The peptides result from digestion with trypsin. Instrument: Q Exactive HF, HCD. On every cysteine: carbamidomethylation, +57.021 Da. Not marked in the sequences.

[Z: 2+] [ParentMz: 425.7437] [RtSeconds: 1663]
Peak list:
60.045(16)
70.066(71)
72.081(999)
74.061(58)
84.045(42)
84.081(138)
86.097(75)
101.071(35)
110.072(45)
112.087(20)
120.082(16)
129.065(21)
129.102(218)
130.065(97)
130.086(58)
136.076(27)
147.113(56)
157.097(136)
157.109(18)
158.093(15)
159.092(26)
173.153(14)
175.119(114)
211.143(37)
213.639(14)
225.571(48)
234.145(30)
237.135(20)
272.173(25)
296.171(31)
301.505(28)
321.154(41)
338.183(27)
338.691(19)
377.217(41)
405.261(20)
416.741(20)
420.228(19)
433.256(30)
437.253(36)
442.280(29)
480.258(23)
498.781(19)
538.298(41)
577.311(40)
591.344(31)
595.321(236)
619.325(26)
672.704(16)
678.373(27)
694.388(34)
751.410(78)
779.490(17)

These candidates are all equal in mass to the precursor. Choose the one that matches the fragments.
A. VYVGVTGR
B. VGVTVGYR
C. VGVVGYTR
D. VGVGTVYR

The answer is D. Ion matches (b and y): 2 for A, 6 for B, 5 for C and 8 for D.

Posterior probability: 99%
Identified fragments: 72.081 = V immonium; 595.321 = y5; 129.102 = a2; 157.097 = b2; 175.119 = y1; 751.410 = y7; 74.061 = T immonium; 538.298 = y4; 321.154 = y2-NH3; 577.311 = y5-H2O; 437.253 = y3; 694.388 = y6; 136.076 = Y immonium; 338.183 = y2; 416.741 = precursor-H2O²⁺; 112.087 = R-NH3 immonium; 420.228 = y3-NH3; 338.691 = y6-H2O²⁺; 157.109 = y1-H2O; 158.093 = y1-NH3